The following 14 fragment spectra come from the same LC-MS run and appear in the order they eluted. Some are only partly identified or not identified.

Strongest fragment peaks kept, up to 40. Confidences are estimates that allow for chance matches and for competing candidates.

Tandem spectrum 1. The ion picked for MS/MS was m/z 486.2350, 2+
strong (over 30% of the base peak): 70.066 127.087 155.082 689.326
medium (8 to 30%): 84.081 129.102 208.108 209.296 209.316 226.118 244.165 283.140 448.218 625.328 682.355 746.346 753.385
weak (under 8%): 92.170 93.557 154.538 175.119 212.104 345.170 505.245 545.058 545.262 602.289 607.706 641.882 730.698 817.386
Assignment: GPAGPSGPM[Oxidation]GK, probability 99%
What each peak is:
mz,ion
70.066,Imm-P
84.081,Imm-K-NH3
127.087,a2
129.102,y1-H2O
155.082,b2
208.108,b3-H2O
226.118,b3
283.140,b4
345.170,y7²⁺
448.218,y4
505.245,y5
625.328,y7-CH4SO
682.355,y8-CH4SO
689.326,y7
746.346,y8
753.385,y9-CH4SO
817.386,y9

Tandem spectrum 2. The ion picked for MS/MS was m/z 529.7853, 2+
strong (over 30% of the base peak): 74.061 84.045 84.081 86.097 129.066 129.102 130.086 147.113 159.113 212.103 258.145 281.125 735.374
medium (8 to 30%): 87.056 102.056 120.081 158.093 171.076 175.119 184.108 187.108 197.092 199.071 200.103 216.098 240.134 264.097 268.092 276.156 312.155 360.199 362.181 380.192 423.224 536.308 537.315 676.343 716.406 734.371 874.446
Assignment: HKADALFEK, probability 80%
What each peak is:
mz,ion
84.045,Imm-E-H2O
84.081,Imm-K-NH3
86.097,Imm-L/I
102.056,Imm-E
120.081,Imm-F
129.102,y1-H2O
130.086,y1-NH3
147.113,y1
258.145,y2-H2O
276.156,y2
423.224,y3
536.308,y4

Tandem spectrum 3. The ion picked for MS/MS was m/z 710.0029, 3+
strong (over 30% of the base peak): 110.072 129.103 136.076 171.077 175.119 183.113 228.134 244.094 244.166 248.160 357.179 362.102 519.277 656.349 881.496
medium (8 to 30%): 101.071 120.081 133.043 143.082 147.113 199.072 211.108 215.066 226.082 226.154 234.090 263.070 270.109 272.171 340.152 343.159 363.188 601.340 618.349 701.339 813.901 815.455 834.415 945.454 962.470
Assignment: [Acetyl]-GDM[Oxidation]ANSSIEFHPKPQQQR, probability 90%
What each peak is:
mz,ion
101.071,Imm-Q
110.072,Imm-H
120.081,Imm-F
175.119,y1
215.066,b2
362.102,b3
656.349,y5
881.496,y7
Looks chimeric with: INEVQTDVGVDTK/2 at m/z 709.37, with y1 147.113, b2 228.134, y2 248.160, b3 357.179, y3 363.188, y5 519.277, y6 618.349, y8 834.415

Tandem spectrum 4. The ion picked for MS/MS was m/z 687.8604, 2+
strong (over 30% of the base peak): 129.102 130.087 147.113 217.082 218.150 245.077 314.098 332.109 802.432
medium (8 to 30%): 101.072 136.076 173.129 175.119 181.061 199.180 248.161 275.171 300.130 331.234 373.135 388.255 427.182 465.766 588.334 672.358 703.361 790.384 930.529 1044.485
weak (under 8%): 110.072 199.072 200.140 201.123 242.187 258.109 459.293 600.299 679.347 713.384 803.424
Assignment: DESLKVDEQLAK, probability 99%
What each peak is:
mz,ion
101.072,Imm-Q
129.102,y1-H2O
130.087,y1-NH3
147.113,y1
200.140,y2-H2O
201.123,y2-NH3
217.082,a2
218.150,y2
242.187,internal-LK
245.077,b2
258.109,internal-EQ
314.098,b3-H2O
331.234,y3
332.109,b3
373.135,internal-DEQ
427.182,b4-H2O
459.293,y4
465.766,y8²⁺
588.334,y5
672.358,b6
679.347,p-NH3²⁺
703.361,y6
802.432,y7
930.529,y8
1044.485,b9

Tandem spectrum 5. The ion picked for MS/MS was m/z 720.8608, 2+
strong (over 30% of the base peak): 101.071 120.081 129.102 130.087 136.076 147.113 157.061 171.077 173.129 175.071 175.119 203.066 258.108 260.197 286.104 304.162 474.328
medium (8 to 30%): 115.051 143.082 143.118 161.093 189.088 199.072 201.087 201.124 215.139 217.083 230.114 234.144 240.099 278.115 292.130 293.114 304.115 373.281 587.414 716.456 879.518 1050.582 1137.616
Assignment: SDTSGNYEITLLK, probability 99%
What each peak is:
mz,ion
129.102,y1-H2O
130.087,y1-NH3
136.076,Imm-Y
147.113,y1
161.093,internal-TS-CO
171.077,internal-TS-H2O
175.071,a2
189.088,internal-TS
199.072,internal-DT-H2O
203.066,b2
215.139,internal-IT
217.083,internal-DT
260.197,y2
278.115,internal-NY
286.104,b3-H2O
293.114,internal-YE
304.115,b3
373.281,y3
474.328,y4
587.414,y5
716.456,y6
879.518,y7
1050.582,y9
1137.616,y10

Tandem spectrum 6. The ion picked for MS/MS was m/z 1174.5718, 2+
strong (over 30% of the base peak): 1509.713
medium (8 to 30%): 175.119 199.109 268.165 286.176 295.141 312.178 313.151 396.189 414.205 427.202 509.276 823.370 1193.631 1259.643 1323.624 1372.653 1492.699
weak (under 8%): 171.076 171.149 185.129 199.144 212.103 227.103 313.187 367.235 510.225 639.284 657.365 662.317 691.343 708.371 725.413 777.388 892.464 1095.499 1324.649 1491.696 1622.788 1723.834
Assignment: VVNPTNTIPGFLNSAPSPDDRH, probability 90%
What each peak is:
mz,ion
171.149,a2
199.109,internal-PT
199.144,b2
212.103,internal-NP
268.165,internal-IPG
295.141,internal-NPT-H2O
312.178,y2
313.151,internal-NPT
313.187,b3
427.202,y3
639.284,y5
708.371,b7-H2O
823.370,y7
1491.696,y14-H2O
1492.699,y14-NH3
1509.713,y14
1622.788,y15
1723.834,y16

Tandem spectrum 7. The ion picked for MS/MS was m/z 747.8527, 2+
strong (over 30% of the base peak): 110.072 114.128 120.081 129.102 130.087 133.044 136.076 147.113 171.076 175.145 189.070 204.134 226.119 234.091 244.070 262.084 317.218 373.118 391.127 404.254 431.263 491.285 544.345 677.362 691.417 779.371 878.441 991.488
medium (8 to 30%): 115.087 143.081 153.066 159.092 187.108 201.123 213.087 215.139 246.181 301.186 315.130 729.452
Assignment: C[Carbamidomethyl]TELDQAWSSLGK, probability 99%
What each peak is:
mz,ion
129.102,y1-H2O
130.087,y1-NH3
133.044,a1
147.113,y1
159.092,Imm-W
187.108,y2-NH3
201.123,internal-SL
204.134,y2
234.091,a2
244.070,b2-H2O
262.084,b2
315.130,internal-DQA
317.218,y3
373.118,b3-H2O
391.127,b3
404.254,y4
491.285,y5
677.362,y6
991.488,y9

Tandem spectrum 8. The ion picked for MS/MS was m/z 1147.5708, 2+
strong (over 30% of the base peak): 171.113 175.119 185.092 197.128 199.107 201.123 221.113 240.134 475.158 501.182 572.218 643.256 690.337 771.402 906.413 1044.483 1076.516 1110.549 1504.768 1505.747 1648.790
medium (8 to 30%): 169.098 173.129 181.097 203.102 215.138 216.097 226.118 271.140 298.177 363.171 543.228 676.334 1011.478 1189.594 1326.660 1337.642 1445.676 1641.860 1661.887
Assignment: AIQDM[Oxidation]AGSPAFLGITDEVTEGR, probability 90%
What each peak is:
mz,ion
175.119,y1
216.097,internal-AGS
690.337,y6
906.413,y8
1076.516,y10
1189.594,y11
1504.768,y14
1648.790,y16

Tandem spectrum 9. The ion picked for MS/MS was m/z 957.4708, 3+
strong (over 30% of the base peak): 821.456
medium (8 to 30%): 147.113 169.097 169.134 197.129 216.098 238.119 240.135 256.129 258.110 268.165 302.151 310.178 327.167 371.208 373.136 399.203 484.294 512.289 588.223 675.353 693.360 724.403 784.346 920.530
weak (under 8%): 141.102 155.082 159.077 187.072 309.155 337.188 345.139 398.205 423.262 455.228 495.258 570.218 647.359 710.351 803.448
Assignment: AGEDSQPVPSAPAASQLSQEVPPGFLYK, probability 90%
What each peak is:
mz,ion
141.102,internal-AP-CO
147.113,y1
155.082,internal-PG
159.077,internal-SA
169.097,internal-AP
169.134,internal-PV-CO
187.072,internal-GE
197.129,internal-PV
216.098,internal-SQ
238.119,internal-PSA-H2O
240.135,internal-APA
256.129,internal-PSA
258.110,b3
302.151,internal-PGF
310.178,y2
327.167,internal-SAPA
345.139,a4
373.136,b4
399.203,internal-PPGF
423.262,y3
455.228,internal-PAASQ
495.258,internal-PSAPAA
512.289,internal-PPGFL
570.218,b6-H2O
588.223,b6
675.353,internal-PPGFLY
724.403,y6
784.346,b8
821.456,y7
920.530,y8

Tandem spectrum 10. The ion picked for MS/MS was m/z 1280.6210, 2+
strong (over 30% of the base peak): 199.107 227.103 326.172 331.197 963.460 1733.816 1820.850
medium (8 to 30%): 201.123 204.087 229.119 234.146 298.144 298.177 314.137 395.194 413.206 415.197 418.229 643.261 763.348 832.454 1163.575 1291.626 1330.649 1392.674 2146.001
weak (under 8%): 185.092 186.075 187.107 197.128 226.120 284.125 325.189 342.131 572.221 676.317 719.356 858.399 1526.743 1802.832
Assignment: DLWPEVSPEDTQSLSLSEESPSK, probability 99%
What each peak is:
mz,ion
185.092,internal-SP
187.107,internal-VS
199.107,internal-PE-CO
201.123,a2
227.103,internal-PE
229.119,b2
234.146,y2
314.137,internal-SPE
326.172,internal-PEV
331.197,y3
342.131,internal-PED
413.206,internal-PEVS
415.197,b3
418.229,y4
676.317,y6
763.348,y7
858.399,y16-H2O²⁺
963.460,y9
1163.575,y11
1291.626,y12
1392.674,y13
1733.816,y16
1802.832,y17-H2O
1820.850,y17
2146.001,y20

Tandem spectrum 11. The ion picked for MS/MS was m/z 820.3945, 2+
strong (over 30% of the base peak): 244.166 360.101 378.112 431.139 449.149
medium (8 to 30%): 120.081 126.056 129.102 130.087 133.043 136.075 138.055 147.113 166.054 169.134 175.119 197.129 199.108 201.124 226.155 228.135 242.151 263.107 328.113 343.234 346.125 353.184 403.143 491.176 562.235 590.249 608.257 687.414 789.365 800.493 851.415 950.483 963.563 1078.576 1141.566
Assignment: [Gln->pyro-Glu]-QTDVQAKPC[Carbamidomethyl]SNSPPK, probability 90%
What each peak is:
mz,ion
129.102,y1-H2O
130.087,y1-NH3
133.043,Imm-C(cam)
147.113,y1
226.155,y2-H2O
244.166,y2
328.113,b3

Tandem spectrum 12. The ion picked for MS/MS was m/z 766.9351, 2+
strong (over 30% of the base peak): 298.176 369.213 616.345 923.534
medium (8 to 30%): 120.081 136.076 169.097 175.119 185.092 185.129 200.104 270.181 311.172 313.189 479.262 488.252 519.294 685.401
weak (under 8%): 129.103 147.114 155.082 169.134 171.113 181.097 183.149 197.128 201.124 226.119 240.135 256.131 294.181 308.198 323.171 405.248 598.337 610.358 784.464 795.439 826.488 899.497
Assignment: [Acetyl]-AALAQLPPLPPQFK, probability 99%
What each peak is:
mz,ion
120.081,Imm-F
129.103,y1-H2O
147.114,y1
185.092,b2
185.129,internal-AL
200.104,internal-AQ
226.119,internal-PQ
270.181,a3
294.181,y2
298.176,b3
308.198,internal-LPP
313.189,internal-LAQ
323.171,internal-PPQ
369.213,b4
405.248,internal-PPLP
479.262,b5-H2O
519.294,y4
610.358,b6
616.345,y5
826.488,y7
923.534,y8

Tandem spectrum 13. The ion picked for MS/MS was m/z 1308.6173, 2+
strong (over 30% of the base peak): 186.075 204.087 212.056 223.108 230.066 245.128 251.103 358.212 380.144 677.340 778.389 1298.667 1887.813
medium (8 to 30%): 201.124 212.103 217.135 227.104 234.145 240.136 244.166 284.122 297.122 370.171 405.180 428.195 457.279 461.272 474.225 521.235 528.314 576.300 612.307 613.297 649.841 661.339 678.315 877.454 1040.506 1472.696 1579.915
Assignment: ASNPFLVATQDSETDYVTTDNLSK, probability 90%
What each peak is:
mz,ion
234.145,y2
245.128,a3
358.212,internal-PFL
370.171,b4
380.144,internal-TDY
457.279,internal-PFLV
461.272,y4
528.314,internal-PFLVA
576.300,y5
612.307,b6-H2O
613.297,b6-NH3
677.340,y6
778.389,y7
877.454,y8
1040.506,y9
1472.696,y13
1887.813,y17

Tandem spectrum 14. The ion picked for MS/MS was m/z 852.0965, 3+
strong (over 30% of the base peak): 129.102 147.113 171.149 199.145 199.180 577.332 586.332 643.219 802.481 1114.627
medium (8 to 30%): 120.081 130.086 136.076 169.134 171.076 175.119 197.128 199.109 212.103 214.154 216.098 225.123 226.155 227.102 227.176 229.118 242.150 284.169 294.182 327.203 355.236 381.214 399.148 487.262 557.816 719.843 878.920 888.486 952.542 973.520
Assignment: LLQLDSQPEGDEDPNTPKPVSFK, probability 90%
What each peak is:
mz,ion
120.081,Imm-F
129.102,y1-H2O
130.086,y1-NH3
147.113,y1
199.180,a2
227.176,b2
294.182,y2
327.203,internal-TPK
355.236,b3
381.214,y3
399.148,internal-PEGD
557.816,y10²⁺
577.332,y5
643.219,internal-PEGDED
802.481,y7
878.920,y16²⁺
1114.627,y10

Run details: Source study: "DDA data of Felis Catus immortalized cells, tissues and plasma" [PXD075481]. Sample: Felis catus. Recorded for this sample: material: brain tissue; health: healthy. Digest: trypsin. Fragmentation by HCD; spectra measured on Q Exactive HF.